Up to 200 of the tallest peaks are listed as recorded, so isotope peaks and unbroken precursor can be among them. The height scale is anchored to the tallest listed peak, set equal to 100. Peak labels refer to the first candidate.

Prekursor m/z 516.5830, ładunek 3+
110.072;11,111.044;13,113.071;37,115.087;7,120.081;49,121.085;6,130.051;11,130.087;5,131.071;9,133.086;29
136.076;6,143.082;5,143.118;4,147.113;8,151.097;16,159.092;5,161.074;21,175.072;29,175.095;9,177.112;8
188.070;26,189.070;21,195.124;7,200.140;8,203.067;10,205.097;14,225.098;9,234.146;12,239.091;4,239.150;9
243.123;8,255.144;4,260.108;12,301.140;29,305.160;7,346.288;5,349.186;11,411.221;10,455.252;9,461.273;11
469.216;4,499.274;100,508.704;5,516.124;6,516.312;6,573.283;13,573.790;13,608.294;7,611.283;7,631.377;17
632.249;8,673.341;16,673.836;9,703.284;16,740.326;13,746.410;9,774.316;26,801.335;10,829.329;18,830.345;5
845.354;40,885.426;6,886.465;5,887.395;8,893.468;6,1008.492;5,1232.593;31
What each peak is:
| m/z | ion |
|---|---|
| 147.113 | y1 +K |
| 234.146 | y2 +S |
| 461.273 | y4 +NL |
| 631.377 | y6 +GL |
| 746.410 | y7 +N(deam) |
| 893.468 | y8 +F |
| 1008.492 | y9 +D |
| 573.283 | y10++ +H |
| 1232.593 | y11 +S |
| 673.341 | y12++ +L |
| 203.067 | b2 +DS |
| 130.087 | y1-NH3 |
| 608.294 | y11-NH3++ |
| 175.072 | a2 |
| 110.072 | immonium H |
| 120.081 | immonium F |
| 121.085 | immonium F isotope |
Possible peptides:
  DSLSHDFN(deam)GLNLSK | 99%
Modifications: deamidation on N8; Molecular formula: C66H102N18O25; Explained intensity: 27%; Bond coverage: 10 of 13

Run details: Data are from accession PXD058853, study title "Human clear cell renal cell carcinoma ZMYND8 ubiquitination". Taxonomy: Homo sapiens. Conditions of this sample: strain: HEK293T; material: cell lysate immunoprecipitate; genotype: overexpression of tagged ZMYND8, ubiquitin and SPOP. Proteolytic enzyme: trypsin. The measurements were made on LTQ Orbitrap Elite. Fragment m/z values are singly charged equivalents where a charge could be assigned, and as recorded otherwise.